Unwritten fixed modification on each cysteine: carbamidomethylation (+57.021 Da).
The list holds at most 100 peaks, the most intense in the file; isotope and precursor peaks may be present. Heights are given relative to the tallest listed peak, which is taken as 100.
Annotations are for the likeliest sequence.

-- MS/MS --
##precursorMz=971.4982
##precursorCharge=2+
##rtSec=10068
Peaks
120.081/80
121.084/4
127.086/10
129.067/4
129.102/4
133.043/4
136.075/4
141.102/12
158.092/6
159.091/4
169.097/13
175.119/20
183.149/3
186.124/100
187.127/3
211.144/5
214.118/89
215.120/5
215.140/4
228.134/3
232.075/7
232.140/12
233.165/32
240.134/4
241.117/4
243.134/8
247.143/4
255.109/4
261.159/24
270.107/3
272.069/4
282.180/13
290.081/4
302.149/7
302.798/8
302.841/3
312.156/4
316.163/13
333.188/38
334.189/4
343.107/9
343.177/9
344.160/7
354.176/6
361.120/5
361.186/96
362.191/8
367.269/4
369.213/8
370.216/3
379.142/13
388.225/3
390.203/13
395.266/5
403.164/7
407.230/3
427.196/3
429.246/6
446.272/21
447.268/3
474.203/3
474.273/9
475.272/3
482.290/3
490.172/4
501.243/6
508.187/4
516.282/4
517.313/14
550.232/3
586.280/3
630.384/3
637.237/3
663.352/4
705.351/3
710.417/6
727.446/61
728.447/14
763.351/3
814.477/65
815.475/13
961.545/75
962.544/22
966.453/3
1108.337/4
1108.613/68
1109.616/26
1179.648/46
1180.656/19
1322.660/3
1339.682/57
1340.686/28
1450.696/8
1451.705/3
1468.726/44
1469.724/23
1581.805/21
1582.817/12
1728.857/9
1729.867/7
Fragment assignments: y1 at 175.119, y2 at 232.140, y3 at 333.188, y4 at 446.272, y5 at 517.313, y7 at 727.446, y8 at 814.477, y9 at 961.545, y10 at 1108.613, y11 at 1179.648, y12 at 1339.682, y13 at 1468.726, y14 at 1581.805, b2 at 214.118, b3 at 361.186, b4 at 474.273, b6 at 763.351, y1-NH3 at 158.092, y3-NH3 at 316.163, y4-NH3 at 429.246, y7-NH3 at 710.417, y12-NH3 at 1322.660, b3-H2O at 343.177, b3-NH3 at 344.160, b5-NH3 at 586.280, a2 at 186.124, internal PL-CO at 183.149, internal PL at 211.144, internal IT at 215.140, internal CA at 232.075, internal FL-CO at 233.165, internal LE at 243.134, internal VF at 247.143, internal FL at 261.159, internal EC-H2O at 272.069, internal PLA at 282.180, internal EC at 290.081, internal ECA-H2O at 343.107, internal ECA at 361.120, internal SPLA at 369.213, internal CAF at 379.142, internal FLE at 390.203, internal PLAI at 395.266, internal LEC at 403.164, internal LECA at 474.203, internal ECAF at 508.187, internal FLEC at 550.232, imm(F) at 120.081, imm(C(cam)) at 133.043, imm(F) iso1 at 121.084, a2 iso1 at 187.127, b2 iso1 at 215.120, y3 iso1 at 334.189, b3 iso1 at 362.191, internal SPLA iso1 at 370.216, b4 iso1 at 475.272, y7 iso1 at 728.447, y8 iso1 at 815.475, y9 iso1 at 962.544, y10 iso1 at 1109.616, y11 iso1 at 1180.656, y12 iso1 at 1340.686, y13 iso1 at 1469.724, y14 iso1 at 1582.817
Match: NVFLECAFFSPLAITGR 99%
PTMs: only the fixed ones
Formula: C90H136N22O24S
Precursor error: -0.0 ppm
Explained intensity: 88%
Cleavages seen: 14 of 16
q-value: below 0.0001
Residues whose order the peaks leave open: N1-V2, P11-L12

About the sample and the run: Organisms in this study: Candida albicans and Proteus mirabilis HI4320. Sample details: strain: HI4320; medium: KBM cell culture medium; treatment: none (unconditioned medium); time: 5 h. Proteins were subjected to digestion with trypsin. Instrument for these spectra: Q Exactive HF.